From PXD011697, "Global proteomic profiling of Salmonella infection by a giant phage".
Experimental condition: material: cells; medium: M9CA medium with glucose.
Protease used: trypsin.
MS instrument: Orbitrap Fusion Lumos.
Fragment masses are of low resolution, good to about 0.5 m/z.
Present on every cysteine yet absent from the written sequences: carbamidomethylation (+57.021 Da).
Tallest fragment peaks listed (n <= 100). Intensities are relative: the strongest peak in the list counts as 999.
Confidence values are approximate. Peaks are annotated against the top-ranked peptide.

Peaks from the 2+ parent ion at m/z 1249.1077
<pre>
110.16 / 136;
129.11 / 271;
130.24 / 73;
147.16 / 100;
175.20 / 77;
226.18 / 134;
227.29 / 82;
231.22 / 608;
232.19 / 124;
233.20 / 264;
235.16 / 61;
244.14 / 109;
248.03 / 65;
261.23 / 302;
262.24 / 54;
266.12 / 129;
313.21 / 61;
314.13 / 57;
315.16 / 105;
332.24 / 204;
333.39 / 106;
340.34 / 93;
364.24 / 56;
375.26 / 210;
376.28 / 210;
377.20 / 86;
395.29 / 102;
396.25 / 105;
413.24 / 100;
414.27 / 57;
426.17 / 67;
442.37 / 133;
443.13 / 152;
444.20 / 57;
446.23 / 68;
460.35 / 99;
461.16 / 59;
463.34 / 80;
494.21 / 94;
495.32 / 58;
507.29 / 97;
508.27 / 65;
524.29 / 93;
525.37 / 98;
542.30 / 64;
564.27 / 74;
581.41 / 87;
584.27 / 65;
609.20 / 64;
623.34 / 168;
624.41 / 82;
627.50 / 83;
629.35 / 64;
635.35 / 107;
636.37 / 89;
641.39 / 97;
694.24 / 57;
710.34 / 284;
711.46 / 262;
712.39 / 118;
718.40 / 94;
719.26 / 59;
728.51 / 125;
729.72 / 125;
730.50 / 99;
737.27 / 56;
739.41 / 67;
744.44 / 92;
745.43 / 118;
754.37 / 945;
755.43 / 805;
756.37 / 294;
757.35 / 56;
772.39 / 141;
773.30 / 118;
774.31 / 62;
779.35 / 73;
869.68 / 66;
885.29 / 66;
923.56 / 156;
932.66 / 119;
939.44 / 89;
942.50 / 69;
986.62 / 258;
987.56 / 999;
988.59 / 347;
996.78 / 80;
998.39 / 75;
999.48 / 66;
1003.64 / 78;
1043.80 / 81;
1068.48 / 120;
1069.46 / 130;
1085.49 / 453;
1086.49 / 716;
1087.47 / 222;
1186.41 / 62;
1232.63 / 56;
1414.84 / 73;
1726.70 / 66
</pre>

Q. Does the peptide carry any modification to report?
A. The answer is no.

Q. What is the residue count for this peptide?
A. A total of 21 residues.

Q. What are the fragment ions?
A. 110.16: imm(H) | 129.11: y1-H2O | 147.16: y1 | 233.20: a2 | 244.14: b2-NH3 | 261.23: b2 | 315.16: y3-NH3 | 332.24: y3 | 364.24: a3 | 460.35: y4 | 507.29: b4 | 623.34: y5 | 624.41: y5 iso1 | 635.35: b5 | 710.34: y6 | 744.44: a6 | 754.37: b6-H2O | 772.39: b6 | 998.39: b8 | 1068.48: y9-NH3 | 1085.49: y9

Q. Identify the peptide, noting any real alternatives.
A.
1. FIMDKHPEITTVPYDSYQNAK (prob. 99%)

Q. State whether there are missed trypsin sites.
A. 1 missed, following K5.

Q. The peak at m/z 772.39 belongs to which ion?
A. That peak, m/z 772.39, is b6: the first 6 residues (FIMDKH), charge 1+.